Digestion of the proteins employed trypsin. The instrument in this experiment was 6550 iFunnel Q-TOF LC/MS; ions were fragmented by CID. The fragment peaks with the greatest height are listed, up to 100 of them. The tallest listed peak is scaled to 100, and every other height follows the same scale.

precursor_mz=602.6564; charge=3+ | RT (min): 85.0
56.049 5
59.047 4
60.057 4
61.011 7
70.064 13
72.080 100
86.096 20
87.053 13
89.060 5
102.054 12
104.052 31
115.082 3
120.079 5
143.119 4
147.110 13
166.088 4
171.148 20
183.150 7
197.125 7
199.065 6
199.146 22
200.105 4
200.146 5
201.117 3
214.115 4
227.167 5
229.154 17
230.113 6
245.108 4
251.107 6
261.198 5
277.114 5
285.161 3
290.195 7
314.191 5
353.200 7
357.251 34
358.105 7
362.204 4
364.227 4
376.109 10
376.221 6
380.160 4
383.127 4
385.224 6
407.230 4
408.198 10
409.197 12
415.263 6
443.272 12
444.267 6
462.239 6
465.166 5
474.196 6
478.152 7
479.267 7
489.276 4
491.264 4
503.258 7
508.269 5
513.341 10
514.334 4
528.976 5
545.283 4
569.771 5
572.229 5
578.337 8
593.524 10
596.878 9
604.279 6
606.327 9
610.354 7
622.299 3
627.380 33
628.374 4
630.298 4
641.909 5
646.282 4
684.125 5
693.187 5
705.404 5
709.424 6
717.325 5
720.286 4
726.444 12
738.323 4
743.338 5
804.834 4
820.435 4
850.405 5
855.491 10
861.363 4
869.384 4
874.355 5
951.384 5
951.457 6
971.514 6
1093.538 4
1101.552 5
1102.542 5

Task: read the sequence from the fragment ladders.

Precursor: m/z 602.6564; charge: 3+; neutral mass: 1804.947 Da.

Start at 19.018 (water plus a proton) and follow the y series from the C-terminus:
y1 147.110: +128.092 = K
y3 357.251: +210.141 = a mass that would fit L/I + P
y(n) 513.341: +156.090 = a mass that would fit R, or G + V
y(n) 627.380: +114.039 = N
y(n) 726.444: +99.064 = V
y(n) 855.491: +129.047 = E
y(n) 1101.552: +246.061 = a mass that would fit D + M
Difference between MH+ and the last y ion: 704.40 = an unread stretch

b-ion series, N-terminus onward, starting at 1.007 (a proton):
b2 199.146: +198.139 = perhaps V + V
b4 443.272: +244.126 = a mass that would fit F + P, or L/I + M
b5 606.327: +163.055 = Y
b6 705.404: +99.077 = V
b7 820.435: +115.031 = D
b8 951.457: +131.022 = M

That gives [198.139][244.126]YVDMEVN[156.090][210.141]K; these steps do not settle the rest.

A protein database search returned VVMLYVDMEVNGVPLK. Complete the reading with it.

198.139 Da is VV, whose residues add up to 198.137.
244.126 Da is ML, whose residues add up to 244.125.
156.090 Da is GV, whose residues add up to 156.090.
210.141 Da is PL, whose residues add up to 210.137.
Calculated mass 1804.947 Da; observed 1804.947 Da.

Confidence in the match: 99%
Peak assignments: 72.080 [V immonium]; 357.251 [y3]; 627.380 [y6]; 104.052 [M immonium]; 199.146 [b2]; 86.096 [L/I immonium]; 171.148 [a2]; 147.110 [y1]; 70.064 [P immonium]; 726.444 [y7]; 102.054 [E immonium]; 443.272 [b4]; 513.341 [y5]; 855.491 [y8]; 606.327 [b5]; 578.337 [a5]; 610.354 [y6-NH3]; 951.457 [b8]; 376.221 [internal-LYV]; 709.424 [y7-NH3]; 705.404 [b6]; 1101.552 [y10]; 314.191 [y6++]; 820.435 [b7]